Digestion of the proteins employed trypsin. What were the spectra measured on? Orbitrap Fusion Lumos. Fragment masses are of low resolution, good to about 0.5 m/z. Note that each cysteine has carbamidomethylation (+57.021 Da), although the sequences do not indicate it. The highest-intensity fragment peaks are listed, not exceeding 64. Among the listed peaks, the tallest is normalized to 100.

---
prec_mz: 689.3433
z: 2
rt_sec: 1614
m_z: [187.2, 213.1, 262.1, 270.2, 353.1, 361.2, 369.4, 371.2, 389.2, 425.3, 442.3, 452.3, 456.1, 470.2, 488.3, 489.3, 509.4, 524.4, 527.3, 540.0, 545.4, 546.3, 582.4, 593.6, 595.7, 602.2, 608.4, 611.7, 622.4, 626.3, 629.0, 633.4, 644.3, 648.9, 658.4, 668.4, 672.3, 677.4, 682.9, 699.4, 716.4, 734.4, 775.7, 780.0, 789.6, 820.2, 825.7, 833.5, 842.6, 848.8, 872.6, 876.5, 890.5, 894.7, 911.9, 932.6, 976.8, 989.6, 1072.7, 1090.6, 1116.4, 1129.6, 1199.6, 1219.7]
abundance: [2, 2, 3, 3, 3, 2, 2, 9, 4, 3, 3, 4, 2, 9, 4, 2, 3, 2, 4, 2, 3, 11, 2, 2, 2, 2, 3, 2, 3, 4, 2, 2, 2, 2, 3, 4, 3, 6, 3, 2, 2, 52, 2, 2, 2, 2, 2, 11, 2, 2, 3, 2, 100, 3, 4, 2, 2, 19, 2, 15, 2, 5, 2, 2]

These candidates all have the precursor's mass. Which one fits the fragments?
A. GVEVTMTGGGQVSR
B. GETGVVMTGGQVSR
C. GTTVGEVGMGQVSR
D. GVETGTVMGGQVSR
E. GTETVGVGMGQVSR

E
Count of matched b and y ions: 7 for A, 10 for B, 11 for C, 11 for D and 16 for E.

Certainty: secure, 99%
Annotation:
262.1: y2 +SR
546.3: y5 +GQV
677.4: y6 +M
734.4: y7 +G
833.5: y8 +V
890.5: y9 +G
989.6: y10 +V
1090.6: y11 +T
1219.7: y12 +E
389.2: b4
488.3: b5 +V
545.4: b6 +G
644.3: b7 +V
1116.4: b12
716.4: y7-H2O
270.2: b3-H2O
371.2: b4-H2O
470.2: b5-H2O
527.3: b6-H2O
626.3: b7-H2O